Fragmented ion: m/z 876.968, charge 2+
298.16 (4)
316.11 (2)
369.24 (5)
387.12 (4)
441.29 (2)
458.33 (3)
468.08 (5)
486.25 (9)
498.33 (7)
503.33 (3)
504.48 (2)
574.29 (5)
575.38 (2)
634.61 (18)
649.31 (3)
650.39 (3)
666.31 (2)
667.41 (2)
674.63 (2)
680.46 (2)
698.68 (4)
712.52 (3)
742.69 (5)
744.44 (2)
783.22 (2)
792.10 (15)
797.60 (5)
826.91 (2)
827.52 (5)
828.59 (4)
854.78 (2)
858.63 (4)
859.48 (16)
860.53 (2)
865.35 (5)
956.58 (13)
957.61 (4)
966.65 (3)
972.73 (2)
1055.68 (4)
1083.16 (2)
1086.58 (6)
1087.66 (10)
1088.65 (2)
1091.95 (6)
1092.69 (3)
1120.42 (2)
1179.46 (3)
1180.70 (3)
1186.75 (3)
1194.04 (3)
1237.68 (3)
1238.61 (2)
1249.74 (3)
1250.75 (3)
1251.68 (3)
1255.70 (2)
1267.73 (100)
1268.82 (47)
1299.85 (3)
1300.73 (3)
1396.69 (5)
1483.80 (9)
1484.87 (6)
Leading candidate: VAVSEPDVEDTISILR[+10.0083]
ID confidence: near certain
Other contenders: none found
Calculated mass: 1751.9181 Da; Cleavages seen: 10 of 15; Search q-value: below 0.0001; From protein: Chaperone protein ClpB (clpB, Q99VB5); Stretches of unproven order: V1-A2, P6-D7, T11-I12, S13-I14, L15-R16
Matched peaks:
y2 298.16
a5 458.33
b5 486.25
y4 498.33
y11++ 634.61
b7-H2O 680.46
y6 712.52
y14++ 792.10
y7 827.52
y8 956.58
y8 M+1 957.61
y9 1055.68
b12-H2O 1237.68
b12-H2O M+1 1238.61
y11-H2O 1249.74
y11-NH3 1250.75
y11-NH3 M+1 1251.68
b12 1255.70
y11 1267.73
y11 M+1 1268.82
y12 1396.69
y13 1483.80
y13 M+1 1484.87

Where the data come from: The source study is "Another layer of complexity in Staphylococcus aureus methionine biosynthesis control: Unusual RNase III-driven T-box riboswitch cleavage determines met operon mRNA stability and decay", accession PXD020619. The sample comes from Staphylococcus aureus subsp. aureus str. Newman. Proteolytic enzyme: trypsin. Fragmentation used: CID. Fragment tolerance: 0.5 m/z.